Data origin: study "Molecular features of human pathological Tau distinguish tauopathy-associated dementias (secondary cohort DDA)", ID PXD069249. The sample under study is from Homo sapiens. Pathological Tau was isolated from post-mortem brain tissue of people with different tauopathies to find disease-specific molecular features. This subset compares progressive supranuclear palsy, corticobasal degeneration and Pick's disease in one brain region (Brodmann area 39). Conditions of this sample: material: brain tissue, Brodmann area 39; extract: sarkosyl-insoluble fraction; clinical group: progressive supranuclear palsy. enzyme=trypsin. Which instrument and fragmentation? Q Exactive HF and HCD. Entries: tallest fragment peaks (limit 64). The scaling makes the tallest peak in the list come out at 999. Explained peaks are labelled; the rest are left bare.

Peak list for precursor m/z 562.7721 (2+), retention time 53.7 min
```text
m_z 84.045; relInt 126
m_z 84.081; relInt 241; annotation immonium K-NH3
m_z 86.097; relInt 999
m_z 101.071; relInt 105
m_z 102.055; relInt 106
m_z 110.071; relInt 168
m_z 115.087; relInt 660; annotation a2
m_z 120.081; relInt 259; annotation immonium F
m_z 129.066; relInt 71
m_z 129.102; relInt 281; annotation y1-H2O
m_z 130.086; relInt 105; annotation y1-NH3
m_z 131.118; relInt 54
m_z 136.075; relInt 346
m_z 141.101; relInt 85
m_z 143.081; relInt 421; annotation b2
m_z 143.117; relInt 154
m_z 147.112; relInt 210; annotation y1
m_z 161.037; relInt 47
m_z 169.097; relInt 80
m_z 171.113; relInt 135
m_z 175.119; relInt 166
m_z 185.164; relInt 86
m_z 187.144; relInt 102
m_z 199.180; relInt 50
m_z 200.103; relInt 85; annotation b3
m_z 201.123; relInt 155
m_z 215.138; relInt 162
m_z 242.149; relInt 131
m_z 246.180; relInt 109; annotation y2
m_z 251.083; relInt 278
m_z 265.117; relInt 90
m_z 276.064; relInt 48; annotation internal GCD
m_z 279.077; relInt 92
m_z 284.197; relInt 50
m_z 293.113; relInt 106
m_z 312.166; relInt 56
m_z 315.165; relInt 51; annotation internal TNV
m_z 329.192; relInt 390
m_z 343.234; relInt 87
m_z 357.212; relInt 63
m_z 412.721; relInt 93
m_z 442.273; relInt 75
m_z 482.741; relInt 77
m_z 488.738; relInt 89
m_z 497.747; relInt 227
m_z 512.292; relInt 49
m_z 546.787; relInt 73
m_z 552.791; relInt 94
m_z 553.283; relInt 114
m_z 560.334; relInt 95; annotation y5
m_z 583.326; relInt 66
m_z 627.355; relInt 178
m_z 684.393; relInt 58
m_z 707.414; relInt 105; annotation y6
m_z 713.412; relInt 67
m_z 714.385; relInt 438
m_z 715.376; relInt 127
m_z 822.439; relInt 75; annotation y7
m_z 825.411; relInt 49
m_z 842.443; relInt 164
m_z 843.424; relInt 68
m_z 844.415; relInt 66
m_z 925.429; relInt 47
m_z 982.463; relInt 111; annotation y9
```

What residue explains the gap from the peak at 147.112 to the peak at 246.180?
With a residue mass of 99.068, valine (V) matches the gap of 99.068.

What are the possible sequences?
AAGCDFTNVVK, 99%

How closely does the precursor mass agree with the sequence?
From the calculated m/z, 562.7739, an error of -3.2 ppm follows.

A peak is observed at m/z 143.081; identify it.
Assignment for m/z 143.081: b2, i.e. the first 2 residues (AA), charge 1+.

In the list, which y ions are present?
y1, y2, y5, y6, y7 and y9.